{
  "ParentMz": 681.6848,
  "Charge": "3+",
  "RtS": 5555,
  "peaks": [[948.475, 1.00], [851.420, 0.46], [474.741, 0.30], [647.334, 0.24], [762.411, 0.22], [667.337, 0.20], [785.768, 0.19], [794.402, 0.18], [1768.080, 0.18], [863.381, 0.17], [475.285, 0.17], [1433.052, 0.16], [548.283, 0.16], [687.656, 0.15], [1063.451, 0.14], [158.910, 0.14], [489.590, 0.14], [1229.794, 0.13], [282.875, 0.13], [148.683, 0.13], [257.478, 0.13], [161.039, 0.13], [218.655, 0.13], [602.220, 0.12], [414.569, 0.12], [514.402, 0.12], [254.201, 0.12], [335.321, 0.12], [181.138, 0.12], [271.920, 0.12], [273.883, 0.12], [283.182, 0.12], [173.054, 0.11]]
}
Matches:
1) IDHSLTIVDTPGFGDTGGIK: highly likely
Chemical formula: C90H143N23O31 | Precursor mass error: +0.3 ppm | Protein match: Uncharacterized LOC115572542 (LOC115572543, A0A671UNH1) | Location: 834-853 | Precursor neutral mass: 2042.033 Da | Residues the ladder does not order: I1-T6, I7-T10, G14-D15, T16-K20
Fragment ions: 475.285 = y5; 647.334 = y7; 794.402 = y8; 851.420 = y9; 948.475 = y10; 474.741 = y10²⁺; 667.337 = b6; 548.283 = b10²⁺; 762.411 = b7-H2O; 173.054 = int(GD)

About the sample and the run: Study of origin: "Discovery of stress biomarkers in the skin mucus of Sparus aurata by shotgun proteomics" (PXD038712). The sample under study is from Sparus aurata. Experimental condition: material: skin mucus; treatment: hypoxia. Proteolysis: trypsin. Measured on Q Exactive.